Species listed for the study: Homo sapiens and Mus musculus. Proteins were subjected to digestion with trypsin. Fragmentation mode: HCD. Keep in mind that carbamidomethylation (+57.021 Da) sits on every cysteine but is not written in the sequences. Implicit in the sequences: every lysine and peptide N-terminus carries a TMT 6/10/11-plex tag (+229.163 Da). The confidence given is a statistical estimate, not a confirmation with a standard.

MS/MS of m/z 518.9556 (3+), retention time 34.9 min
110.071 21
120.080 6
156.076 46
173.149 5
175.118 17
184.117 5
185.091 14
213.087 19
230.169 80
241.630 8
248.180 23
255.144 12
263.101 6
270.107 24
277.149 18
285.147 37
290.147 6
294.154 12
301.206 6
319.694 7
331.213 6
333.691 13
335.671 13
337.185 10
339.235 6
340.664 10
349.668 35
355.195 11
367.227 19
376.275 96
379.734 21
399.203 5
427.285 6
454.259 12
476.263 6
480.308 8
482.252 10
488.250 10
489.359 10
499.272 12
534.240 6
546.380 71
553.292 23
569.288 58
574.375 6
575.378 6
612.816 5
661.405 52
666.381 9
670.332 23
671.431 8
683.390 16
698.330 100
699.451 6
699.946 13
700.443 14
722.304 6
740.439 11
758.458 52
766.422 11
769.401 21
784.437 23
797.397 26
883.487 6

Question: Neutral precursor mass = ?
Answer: Take the m/z, subtract 1.00728, multiply what remains by 3, and you get 1553.845 Da.

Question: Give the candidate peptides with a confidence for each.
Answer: HSDEVPDGIK, 99%

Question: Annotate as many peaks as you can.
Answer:
m/z 376.275: y(1)
m/z 489.359: y(2)
m/z 546.380: y(3)
m/z 661.405: y(4)
m/z 758.458: y(5)
m/z 379.734: y(5)²⁺
m/z 367.227: b(1)
m/z 184.117: b(1)²⁺
m/z 454.259: b(2)
m/z 569.288: b(3)
m/z 285.147: b(3)²⁺
m/z 698.330: b(4)
m/z 349.668: b(4)²⁺
m/z 797.397: b(5)
m/z 399.203: b(5)²⁺
m/z 340.664: b(4)-H2O²⁺
m/z 339.235: a(1)
m/z 670.332: a(4)
m/z 769.401: a(5)
m/z 185.091: internal PD-CO
m/z 213.087: internal PD
m/z 270.107: internal PDG
m/z 110.071: immonium H
m/z 230.169: tag ion

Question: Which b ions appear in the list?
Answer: b1, b2, b3, b4 and b5.

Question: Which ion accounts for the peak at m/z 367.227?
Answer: It is b(1) at m/z 367.227: the first residue (H), charge 1+.

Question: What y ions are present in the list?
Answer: y1, y2, y3, y4 and y5.